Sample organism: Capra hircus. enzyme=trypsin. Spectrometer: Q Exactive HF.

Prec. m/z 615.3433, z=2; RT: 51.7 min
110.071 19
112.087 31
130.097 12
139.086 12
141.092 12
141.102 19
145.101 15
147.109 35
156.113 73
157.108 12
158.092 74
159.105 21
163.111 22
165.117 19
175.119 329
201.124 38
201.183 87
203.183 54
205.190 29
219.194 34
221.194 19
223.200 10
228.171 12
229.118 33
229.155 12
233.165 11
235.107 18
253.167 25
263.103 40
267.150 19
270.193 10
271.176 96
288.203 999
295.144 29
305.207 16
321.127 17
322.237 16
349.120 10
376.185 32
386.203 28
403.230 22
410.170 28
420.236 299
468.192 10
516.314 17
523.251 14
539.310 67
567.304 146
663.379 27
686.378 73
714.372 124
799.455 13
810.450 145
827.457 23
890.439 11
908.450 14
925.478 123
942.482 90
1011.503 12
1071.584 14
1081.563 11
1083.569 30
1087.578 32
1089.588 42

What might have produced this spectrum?
[+304.2054]-DFFIDLR
Conf.: near certain, 99%
Other candidates: n/a

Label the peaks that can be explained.
175.119 (y1+ +R) | 288.203 (y2+ +L) | 403.230 (y3+ +D) | 516.314 (y4+ +I) | 663.379 (y5+ +F) | 810.450 (y6+ +F) | 420.236 (b1+ +[+304.2054]-D) | 567.304 (b2+ +F) | 714.372 (b3+ +F) | 827.457 (b4+ +I) | 942.482 (b5+ +D) | 157.108 (y1-H2O+) | 158.092 (y1-NH3+) | 270.193 (y2-H2O+) | 271.176 (y2-NH3+) | 386.203 (y3-NH3+) | 539.310 (a2+) | 686.378 (a3+) | 201.124 (int ID-CO) | 229.118 (int ID) | 267.150 (int FF-CO) | 295.144 (int FF) | 376.185 (int FID) | 523.251 (int FFID) | 112.087 (imm. R-NH3)

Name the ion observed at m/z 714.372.
The ion b3+ accounts for m/z 714.372: the first 3 residues (DFF), charge 1+.